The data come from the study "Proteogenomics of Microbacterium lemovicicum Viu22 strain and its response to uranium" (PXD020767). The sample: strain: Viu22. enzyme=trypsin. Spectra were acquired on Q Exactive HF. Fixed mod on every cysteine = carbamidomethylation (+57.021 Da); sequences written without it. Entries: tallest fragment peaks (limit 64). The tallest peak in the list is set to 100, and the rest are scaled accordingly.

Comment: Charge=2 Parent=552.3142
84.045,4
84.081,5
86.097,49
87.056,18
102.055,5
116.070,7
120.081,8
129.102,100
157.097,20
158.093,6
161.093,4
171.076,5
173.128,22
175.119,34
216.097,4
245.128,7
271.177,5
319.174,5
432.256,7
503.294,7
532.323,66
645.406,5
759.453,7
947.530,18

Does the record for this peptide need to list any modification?
No, none.

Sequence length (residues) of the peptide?
It contains 10 residues.

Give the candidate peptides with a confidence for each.
GVSTNIPFLR, confident

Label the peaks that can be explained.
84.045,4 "n/a"
84.081,5 "n/a"
86.097,49 "immonium L/I"
87.056,18 "immonium N"
102.055,5 "n/a"
116.070,7 "n/a"
120.081,8 "immonium F"
129.102,100 "a_2"
157.097,20 "b_2"
158.093,6 "y_1-NH3"
161.093,4 "n/a"
171.076,5 "n/a"
173.128,22 "n/a"
175.119,34 "y_1"
216.097,4 "internal TN"
245.128,7 "internal PF"
271.177,5 "y_2-NH3"
319.174,5 "n/a"
432.256,7 "n/a"
503.294,7 "n/a"
532.323,66 "y_4"
645.406,5 "y_5"
759.453,7 "y_6"
947.530,18 "y_8"

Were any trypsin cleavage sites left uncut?
It has none.

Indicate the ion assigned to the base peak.
The ion at m/z 129.102 is a_2, corresponding to the first 2 residues (GV), charge 1+, minus CO.

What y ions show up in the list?
y1, y4, y5, y6 and y8.

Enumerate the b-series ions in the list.
b2.